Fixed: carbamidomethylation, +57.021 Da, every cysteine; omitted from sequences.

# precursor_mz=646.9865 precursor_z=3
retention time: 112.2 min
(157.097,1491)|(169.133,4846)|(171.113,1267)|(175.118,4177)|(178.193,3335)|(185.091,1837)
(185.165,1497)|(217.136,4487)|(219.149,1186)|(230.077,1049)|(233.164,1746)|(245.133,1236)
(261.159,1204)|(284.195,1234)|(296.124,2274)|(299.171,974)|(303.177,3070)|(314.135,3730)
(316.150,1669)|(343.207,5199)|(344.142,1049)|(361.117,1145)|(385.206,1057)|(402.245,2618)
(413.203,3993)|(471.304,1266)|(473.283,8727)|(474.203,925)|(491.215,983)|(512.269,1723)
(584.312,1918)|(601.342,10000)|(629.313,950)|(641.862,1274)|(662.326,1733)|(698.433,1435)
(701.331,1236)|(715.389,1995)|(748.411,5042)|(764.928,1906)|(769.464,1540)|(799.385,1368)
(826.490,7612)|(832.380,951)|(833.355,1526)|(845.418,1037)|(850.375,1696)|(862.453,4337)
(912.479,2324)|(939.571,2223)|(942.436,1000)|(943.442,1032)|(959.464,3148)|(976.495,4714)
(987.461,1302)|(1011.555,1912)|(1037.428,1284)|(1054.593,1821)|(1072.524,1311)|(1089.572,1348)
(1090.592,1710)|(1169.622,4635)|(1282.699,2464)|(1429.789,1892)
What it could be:
1. LMNDFSAALNNFQAVQR | 99%
Intensity explained: 40%
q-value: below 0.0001
Source protein: Syntaxin-12 (STX12, Q86Y82)
Position in protein: 106-122
Taxon: Homo sapiens
Order not shown by the fragments: L1-M2, N3-D4, F5-A8
Ion assignments: y5 601.342 | y4 473.283 | y6 748.411 | y8 976.495 | a2 217.136 | y7 862.453 | y1 175.118 | y8-NH3 959.464 | y2 303.177 | y3 402.245 | y5-NH3 584.312 | b8 850.375 | b8-NH3 833.355 | y9 1089.572 | b2 245.133 | int. MND 361.117 | int. ALN 299.171 | b4 474.203

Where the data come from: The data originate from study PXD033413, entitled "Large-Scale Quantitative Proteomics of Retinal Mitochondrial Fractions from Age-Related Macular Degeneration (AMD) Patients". In terms of species, the sample is from Homo sapiens. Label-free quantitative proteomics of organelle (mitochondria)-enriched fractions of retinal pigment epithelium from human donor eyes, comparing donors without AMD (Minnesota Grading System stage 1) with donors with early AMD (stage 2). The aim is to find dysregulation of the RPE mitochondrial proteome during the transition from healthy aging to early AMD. Sample details: material: retinal pigment epithelium, organelle-enriched fraction; clinical group: no AMD (Minnesota Grading System stage 1). Digest: trypsin. Instrument for these spectra: Orbitrap Fusion Lumos.